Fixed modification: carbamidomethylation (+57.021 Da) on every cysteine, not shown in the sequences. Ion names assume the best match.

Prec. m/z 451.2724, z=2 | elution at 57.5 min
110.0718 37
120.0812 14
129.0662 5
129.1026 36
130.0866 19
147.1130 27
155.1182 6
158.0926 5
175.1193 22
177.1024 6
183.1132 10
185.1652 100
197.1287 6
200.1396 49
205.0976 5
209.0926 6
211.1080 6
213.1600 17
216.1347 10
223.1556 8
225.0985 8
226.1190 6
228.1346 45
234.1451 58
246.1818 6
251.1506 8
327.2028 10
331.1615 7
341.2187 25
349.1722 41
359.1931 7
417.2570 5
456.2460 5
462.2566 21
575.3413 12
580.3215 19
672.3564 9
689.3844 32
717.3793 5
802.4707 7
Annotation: 147.1130 y1, 234.1451 y2, 349.1722 y3, 462.2566 y4, 575.3413 y5, 689.3844 y6, 802.4707 y7, 213.1600 b2, 327.2028 b3, 129.1026 y1-H2O, 130.0866 y1-NH3, 216.1347 y2-H2O, 331.1615 y3-H2O, 672.3564 y6-NH3, 185.1652 a2, 200.1396 int. IN-CO, 228.1346 int. IN, 341.2187 int. INL, 456.2460 int. NLID
Best match: VINLIDSK - 0.99
Molecular formula: C40H72N10O13; Error: +2.5 ppm; Bond coverage: 7 of 7; Species: Mus musculus

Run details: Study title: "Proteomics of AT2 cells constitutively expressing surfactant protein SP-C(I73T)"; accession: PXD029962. Sample origin: Mus musculus. AT2 cells isolated, proteins extracted by MPLEx, reduced, alkylated, trypsin digested, C18 desalted; nanoLC (70 cm C18) on Q Exactive HF-X, data-dependent HCD, label-free. Sample conditions: strain: C57BL/6J; material: isolated lung alveolar type 2 cells; genotype: Sftpc I73T knock-in (I73T/CreERT). Digestion: trypsin. Fragmentation used: HCD.